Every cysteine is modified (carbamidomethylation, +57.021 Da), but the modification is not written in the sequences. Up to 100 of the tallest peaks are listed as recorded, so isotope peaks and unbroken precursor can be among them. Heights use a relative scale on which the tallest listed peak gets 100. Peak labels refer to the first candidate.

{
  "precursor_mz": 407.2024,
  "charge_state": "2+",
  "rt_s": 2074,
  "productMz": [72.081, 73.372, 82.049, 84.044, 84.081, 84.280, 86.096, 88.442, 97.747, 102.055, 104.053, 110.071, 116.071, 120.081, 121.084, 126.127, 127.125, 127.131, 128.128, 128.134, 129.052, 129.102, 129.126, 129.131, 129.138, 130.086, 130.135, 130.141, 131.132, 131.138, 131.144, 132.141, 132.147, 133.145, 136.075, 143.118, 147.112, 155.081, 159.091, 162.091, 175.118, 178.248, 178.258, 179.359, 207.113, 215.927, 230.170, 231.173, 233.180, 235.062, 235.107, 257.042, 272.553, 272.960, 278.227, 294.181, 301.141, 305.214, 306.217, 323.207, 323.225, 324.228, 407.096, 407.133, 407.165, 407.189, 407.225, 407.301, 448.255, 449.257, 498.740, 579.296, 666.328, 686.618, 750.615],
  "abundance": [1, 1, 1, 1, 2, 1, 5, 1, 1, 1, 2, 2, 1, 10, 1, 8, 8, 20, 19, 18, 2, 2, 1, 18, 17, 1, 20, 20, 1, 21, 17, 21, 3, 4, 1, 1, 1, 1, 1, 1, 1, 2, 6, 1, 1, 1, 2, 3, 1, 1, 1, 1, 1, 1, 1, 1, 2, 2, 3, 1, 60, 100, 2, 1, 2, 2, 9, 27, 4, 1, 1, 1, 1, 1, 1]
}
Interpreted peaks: 147.112 is y1 +K, 294.181 is y2 +F, 448.255 is y4 +PG, 579.296 is y5 +M, 666.328 is y6 +S, 235.107 is b2 +FS, 129.102 is y1-18, 130.086 is y1-17, 207.113 is a2, 84.081 is imm. K-17, 104.053 is imm. M, 120.081 is imm. F, 121.084 is imm. F M+1, 449.257 is y4 M+1
Shortlist: {"FSMPGFK": "more likely than not"}
Precursor neutral mass: 812.390 Da

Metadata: The sample is from Homo sapiens. Conditions of this sample: material: cell lysate affinity pull-down; extract: anti-HA pull-down. The peptides come from proteins digested with trypsin. Fragmentation was carried out by HCD, with Orbitrap Fusion Lumos as the instrument.